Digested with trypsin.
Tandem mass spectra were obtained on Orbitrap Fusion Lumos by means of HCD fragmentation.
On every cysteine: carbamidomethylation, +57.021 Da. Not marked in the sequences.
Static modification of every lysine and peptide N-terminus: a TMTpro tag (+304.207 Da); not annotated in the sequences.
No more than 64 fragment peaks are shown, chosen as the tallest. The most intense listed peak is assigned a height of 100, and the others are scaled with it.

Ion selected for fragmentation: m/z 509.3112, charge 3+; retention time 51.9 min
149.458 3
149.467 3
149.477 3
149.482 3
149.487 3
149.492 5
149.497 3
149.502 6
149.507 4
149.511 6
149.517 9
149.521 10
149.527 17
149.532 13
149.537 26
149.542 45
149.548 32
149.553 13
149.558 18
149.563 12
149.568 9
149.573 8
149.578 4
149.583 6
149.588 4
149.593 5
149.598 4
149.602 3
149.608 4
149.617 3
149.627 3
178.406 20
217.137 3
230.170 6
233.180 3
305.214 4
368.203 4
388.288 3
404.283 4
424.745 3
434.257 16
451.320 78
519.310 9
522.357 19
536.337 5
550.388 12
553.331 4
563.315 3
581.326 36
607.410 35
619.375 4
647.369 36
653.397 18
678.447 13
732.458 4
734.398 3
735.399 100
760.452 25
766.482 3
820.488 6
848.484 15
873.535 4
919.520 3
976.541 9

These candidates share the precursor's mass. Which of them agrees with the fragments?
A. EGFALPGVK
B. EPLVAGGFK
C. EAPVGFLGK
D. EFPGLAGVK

The peptide is EFPGLAGVK (D). b and y ions matched in the spectrum: 6 for A, 2 for B, 2 for C and 10 for D.

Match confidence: near certain
Peak identities: 305.214 -> cleaved tag; 434.257 -> b1+; 451.320 -> y1+; 550.388 -> y2+; 553.331 -> a2+; 563.315 -> b2-H2O+; 581.326 -> b2+; 607.410 -> y3+; 678.447 -> y4+; 735.399 -> b4+; 820.488 -> a5+; 848.484 -> b5+; 919.520 -> b6+; 976.541 -> b7+